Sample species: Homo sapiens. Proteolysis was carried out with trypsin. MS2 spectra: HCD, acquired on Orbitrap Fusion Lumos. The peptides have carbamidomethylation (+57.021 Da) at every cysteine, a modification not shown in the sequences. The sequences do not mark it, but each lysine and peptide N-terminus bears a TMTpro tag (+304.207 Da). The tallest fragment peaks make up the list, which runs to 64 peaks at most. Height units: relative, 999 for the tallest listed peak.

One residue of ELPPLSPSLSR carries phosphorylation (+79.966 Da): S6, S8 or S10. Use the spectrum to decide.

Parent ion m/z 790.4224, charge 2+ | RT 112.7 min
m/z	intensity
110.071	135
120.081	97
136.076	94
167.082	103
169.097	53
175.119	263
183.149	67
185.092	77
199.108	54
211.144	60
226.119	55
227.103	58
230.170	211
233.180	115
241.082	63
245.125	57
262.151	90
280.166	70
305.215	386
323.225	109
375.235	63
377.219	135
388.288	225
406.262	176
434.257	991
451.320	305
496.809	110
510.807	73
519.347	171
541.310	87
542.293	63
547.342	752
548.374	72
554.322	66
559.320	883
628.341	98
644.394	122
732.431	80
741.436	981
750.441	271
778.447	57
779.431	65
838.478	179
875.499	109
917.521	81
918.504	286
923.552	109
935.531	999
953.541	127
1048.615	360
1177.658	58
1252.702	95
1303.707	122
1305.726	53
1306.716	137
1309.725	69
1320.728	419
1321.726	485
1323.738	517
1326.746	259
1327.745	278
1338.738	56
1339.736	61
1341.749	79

Assigned site S6: ELPPLS(ph)PSLSR. There is a fit between y5++ at 280.166 and y5+ at 559.320 and S6, and none between y5++ at 280.166 and y5+ at 559.320 and S8. Localization to S6 is in line with y2+ at 262.151, y5++ at 280.166 and y5+ at 559.320; localization to S10 is not.

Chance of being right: 0.99
Peak labels: 167.082: int. PS-H2O | 175.119: y1+ | 183.149: int. LP-CO | 185.092: int. PS | 211.144: int. LP | 245.125: y2-NH3+ | 262.151: y2+ | 280.166: y5++ | 305.215: cleaved tag | 375.235: y3+ | 406.262: a1+ | 434.257: b1+ | 519.347: a2+ | 541.310: y5-H2O+ | 542.293: y5-NH3+ | 547.342: b2+ | 559.320: y5+ | 628.341: y6-H3PO4+ | 644.394: b3+ | 838.478: y8-H3PO4+ | 923.552: b6-H3PO4+ | 935.531: y9-H3PO4+ | 1048.615: y10-H3PO4+